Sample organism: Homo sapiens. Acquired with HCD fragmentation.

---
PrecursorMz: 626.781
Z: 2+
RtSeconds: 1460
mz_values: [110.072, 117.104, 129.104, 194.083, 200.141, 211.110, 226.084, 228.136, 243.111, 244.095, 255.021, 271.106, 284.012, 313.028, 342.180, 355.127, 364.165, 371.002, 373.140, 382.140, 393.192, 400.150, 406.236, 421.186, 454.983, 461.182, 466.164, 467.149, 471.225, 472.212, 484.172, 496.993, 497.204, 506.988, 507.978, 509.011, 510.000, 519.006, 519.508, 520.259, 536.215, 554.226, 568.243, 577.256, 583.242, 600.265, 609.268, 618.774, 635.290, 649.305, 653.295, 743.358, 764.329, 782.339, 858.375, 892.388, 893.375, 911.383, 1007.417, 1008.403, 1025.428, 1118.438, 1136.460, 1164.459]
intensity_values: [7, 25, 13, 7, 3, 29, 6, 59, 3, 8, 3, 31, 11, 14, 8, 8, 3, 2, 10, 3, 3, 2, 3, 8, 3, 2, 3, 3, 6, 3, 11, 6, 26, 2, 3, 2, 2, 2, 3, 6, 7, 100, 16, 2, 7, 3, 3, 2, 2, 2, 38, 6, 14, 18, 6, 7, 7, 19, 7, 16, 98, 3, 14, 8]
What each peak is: 271.106 is y2, 400.150 is y3, 497.204 is y4, 554.226 is y5, 653.295 is y6, 782.339 is y7, 911.383 is y8, 1025.428 is y9, 228.136 is b2, 342.180 is b3, 471.225 is b4, 600.265 is b5, 382.140 is y3-H2O, 536.215 is y5-H2O, 635.290 is y6-H2O, 764.329 is y7-H2O, 893.375 is y8-H2O, 1007.417 is y9-H2O, 1008.403 is y9-NH3, 1136.460 is y10-NH3, 568.243 is y10-H2O^2, 211.110 is b2-NH3, 583.242 is b5-NH3, 200.141 is a2, 226.084 is NE-H2O internal, 243.111 is QN internal, 244.095 is NE internal, 355.127 is NEE-H2O internal, 364.165 is PEH internal, 373.140 is NEE internal, 421.186 is GPEH internal, 472.212 is NEEV internal, 110.072 is H immonium
Possible identities:
* VQNEEVGPEHD (confident, 99%)
PTMs: none | Formula: C51H77N15O22 | Monoisotopic mass: 1251.5368 Da | Intensity explained: 78% | From protein: CapZ-interacting protein (RCSD1, Q6JBY9) | Location: 322-332 | Neutral mass: 1251.547 Da